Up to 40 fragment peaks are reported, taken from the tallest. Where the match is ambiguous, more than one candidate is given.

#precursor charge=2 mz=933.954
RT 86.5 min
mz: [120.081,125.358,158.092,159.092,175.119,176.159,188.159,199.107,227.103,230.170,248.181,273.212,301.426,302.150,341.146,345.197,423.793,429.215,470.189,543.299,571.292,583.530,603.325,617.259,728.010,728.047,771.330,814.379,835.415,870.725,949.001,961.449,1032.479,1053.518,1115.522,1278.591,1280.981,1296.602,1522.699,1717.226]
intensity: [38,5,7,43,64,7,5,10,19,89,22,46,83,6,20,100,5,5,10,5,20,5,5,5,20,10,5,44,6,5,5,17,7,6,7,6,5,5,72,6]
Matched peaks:
mz,ion
175.119,y1
603.325,y4
835.415,y6
1053.518,y8
1296.602,y10
1522.699,y12
345.197,b1
571.292,b3
814.379,b5
961.449,b6
1032.479,b7
158.092,y1-NH3
1278.591,y10-H2O
1115.522,b8-H2O
543.299,a3
199.107,int PE-CO
227.103,int PE
341.146,int PEN
429.215,int WIE
470.189,int PENE
617.259,int PENEF
120.081,imm(F)
159.092,imm(W)
230.170,tag ion
Hits:
1. [TMT6plex]-DPENEFATMWIER	99%
Mods: a TMT 6/10/11-plex tag on the N-terminus; Chemical formula: C80[13C]4H124N19[15N]O26S; Share of listed intensity explained: 72%; Bond coverage: 7 of 12; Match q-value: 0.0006; Residues the ladder does not order: P2-E3, N4-E5, T8-M9, W10-E12

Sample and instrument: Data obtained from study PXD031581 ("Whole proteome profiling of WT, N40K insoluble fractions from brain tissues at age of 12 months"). Sample organism: Mus musculus. The sample: run type: fraction series; material: hippocampus; time: 12 months of age; extract: RIPA-insoluble fraction (8 M urea, 2% SDS); tmt mix: wild type and N40K transgenic; fraction: 32. The proteins had been digested by trypsin. The instrument was Q Exactive HF, and the fragmentation method was HCD.